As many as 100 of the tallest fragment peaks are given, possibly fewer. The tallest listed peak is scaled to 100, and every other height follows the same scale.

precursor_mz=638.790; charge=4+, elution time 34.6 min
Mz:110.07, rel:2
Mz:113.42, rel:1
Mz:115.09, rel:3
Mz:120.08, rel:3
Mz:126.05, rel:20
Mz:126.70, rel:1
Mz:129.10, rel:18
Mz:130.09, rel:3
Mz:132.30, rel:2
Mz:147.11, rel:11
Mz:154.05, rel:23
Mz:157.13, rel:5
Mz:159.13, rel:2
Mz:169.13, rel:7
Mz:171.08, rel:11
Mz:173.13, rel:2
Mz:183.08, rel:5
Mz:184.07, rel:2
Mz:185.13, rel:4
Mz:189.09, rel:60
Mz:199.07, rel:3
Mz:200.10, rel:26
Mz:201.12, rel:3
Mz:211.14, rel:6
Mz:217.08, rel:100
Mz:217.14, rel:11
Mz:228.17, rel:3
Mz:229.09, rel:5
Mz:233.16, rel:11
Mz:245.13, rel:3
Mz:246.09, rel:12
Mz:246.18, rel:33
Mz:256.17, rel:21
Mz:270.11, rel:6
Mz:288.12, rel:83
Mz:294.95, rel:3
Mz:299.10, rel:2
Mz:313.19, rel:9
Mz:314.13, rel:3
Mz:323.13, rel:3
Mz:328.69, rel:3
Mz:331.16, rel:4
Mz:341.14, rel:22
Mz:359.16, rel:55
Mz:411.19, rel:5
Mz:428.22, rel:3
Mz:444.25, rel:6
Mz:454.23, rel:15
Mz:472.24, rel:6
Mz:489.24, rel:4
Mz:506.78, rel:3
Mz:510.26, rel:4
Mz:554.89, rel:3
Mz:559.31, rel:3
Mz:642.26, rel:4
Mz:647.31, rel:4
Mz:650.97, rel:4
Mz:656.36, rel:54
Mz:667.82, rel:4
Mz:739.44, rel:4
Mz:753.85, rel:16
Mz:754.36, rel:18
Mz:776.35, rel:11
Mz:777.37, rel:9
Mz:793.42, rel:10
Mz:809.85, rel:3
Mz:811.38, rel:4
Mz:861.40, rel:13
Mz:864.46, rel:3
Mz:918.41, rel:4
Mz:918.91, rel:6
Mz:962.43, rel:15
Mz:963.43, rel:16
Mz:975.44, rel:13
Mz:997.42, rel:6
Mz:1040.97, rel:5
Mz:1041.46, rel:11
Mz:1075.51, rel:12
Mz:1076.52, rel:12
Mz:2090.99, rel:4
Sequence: SEAAIMNNSQGDGEHFAHPPSEVK
P(correct): 0.99
Close rivals: none close
Modifications: none; Theoretical neutral mass: 2551.1398 Da; Intensity explained: 70%; Protein match: Cilia- and flagella-associated protein 36 (CFAP36, Q96G28); Protein positions: 193-216
Labelled peaks: 110.07 [imm H]; 120.08 [imm F]; 129.10 [y1-H2O+]; 130.09 [y1-NH3+]; 147.11 [y1+]; 157.13 [internal AI-CO]; 185.13 [internal AI]; 189.09 [a2+]; 199.07 [b2-H2O+]; 217.08 [b2+]; 217.14 [internal IM-CO]; 228.17 [y2-H2O+]; 229.09 [internal NN]; 245.13 [internal IM]; 246.09 [internal MN]; 246.18 [y2+]; 256.17 [internal AAI]; 270.11 [b3-H2O+]; 288.12 [b3+]; 328.69 [y6++]; 331.16 [a4+]; 341.14 [b4-H2O+]; 359.16 [b4+]; 411.19 [internal PPSE]; 444.25 [y4-H2O+]; 454.23 [b5-H2O+]; 472.24 [b5+]; 510.26 [internal PPSEV]; 559.31 [y5+]; 656.36 [y6+]; 667.82 [y12++]; 753.85 [y14++]; 754.36 [y14++ iso1]; 793.42 [y7+]; 861.40 [y16++]; 864.46 [y8+]; 918.41 [b9+]; 975.44 [y18++]; 997.42 [b19++]; 1040.97 [y19++]

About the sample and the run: Sample: Homo sapiens. MS/MS fragmentation: HCD.